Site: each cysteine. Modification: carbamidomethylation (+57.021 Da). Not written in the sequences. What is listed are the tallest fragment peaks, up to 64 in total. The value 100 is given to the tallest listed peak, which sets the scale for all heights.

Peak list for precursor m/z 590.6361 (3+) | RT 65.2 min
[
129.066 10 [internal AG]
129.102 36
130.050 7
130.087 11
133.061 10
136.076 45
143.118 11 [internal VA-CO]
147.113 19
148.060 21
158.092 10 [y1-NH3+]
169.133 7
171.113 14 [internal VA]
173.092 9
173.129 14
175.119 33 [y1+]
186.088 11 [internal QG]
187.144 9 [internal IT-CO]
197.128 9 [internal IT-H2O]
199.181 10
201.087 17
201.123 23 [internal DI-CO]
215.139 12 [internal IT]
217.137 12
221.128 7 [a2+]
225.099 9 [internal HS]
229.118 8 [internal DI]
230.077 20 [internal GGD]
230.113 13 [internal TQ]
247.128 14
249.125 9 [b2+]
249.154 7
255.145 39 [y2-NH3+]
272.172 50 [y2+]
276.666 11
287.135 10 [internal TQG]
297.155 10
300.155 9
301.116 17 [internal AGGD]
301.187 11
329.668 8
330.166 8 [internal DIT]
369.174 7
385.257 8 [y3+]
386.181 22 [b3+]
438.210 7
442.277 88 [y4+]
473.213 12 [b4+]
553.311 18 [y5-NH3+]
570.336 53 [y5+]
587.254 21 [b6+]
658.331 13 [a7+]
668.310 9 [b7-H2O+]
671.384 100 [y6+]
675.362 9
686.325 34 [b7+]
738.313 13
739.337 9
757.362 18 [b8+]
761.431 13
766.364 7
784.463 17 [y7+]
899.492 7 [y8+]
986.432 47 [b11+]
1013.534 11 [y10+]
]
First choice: TFHSGGVAGGDITQGLPR (confidence 0.99)
Mods: none
Monoisotopic mass: 1768.8856 Da
Explained intensity: 70%
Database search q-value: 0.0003
Order taken from the database: T1-F2

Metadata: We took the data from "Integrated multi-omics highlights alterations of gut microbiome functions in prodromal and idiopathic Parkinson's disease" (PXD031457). Multi-omics study (metagenomics, metatranscriptomics, metabolomics and metaproteomics) of fecal microbiomes from people with Parkinson's disease, people with idiopathic REM sleep behaviour disorder (a prodrome of Parkinson's disease) and healthy controls. These runs are label-free metaproteomics of stool samples, aimed at functional differences of the gut microbiome between the groups. Fecal proteins reduced (DTT), alkylated (iodoacetamide), SP3 bead clean-up, trypsin digestion, two peptide elution fractions; nanoLC on Acclaim PepMap C18 coupled via TriVersa NanoMate to Q Exactive HF, full MS 350-1550 m/z at 120,000 resolution, label-free. Sample details: organism: human gut metagenome; material: feces. Digestion of the proteins employed trypsin. For these measurements the instrument was Q Exactive HF.